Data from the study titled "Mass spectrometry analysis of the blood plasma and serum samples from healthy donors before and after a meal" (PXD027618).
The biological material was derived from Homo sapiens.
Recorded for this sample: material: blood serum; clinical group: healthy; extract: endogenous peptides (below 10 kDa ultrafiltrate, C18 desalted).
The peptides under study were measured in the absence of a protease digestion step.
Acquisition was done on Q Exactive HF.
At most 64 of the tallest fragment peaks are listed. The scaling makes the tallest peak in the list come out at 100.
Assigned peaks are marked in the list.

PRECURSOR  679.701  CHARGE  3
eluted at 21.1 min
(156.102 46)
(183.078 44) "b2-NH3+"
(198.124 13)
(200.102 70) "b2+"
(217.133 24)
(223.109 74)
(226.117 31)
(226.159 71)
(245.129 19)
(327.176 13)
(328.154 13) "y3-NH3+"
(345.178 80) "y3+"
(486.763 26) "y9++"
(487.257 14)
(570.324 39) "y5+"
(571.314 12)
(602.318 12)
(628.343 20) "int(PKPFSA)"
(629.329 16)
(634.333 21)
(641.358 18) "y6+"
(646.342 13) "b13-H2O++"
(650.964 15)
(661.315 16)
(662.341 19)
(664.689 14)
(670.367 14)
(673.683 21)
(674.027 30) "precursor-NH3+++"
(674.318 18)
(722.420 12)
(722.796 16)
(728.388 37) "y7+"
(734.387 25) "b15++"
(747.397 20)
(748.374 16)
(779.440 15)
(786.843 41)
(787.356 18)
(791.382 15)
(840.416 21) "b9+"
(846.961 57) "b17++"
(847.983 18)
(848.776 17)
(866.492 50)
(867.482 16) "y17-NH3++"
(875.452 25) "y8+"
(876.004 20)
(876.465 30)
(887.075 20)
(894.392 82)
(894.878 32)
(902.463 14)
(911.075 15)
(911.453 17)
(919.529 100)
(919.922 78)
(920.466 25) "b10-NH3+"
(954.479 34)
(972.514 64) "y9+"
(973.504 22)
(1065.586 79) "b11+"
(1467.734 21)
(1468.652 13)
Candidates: {"AQSGPVRSGPKPFSAPKPQT": "highly likely"}
Elemental formula: C90H145N27O27; Bond coverage: 8 of 19; From protein: Adenylyl cyclase-associated protein 1 (CAP1, Q01518); Protein's organism: Homo sapiens; Order not shown by the fragments: A1-Q2, S3-G9, P10-K11, P16-K17, P18-T20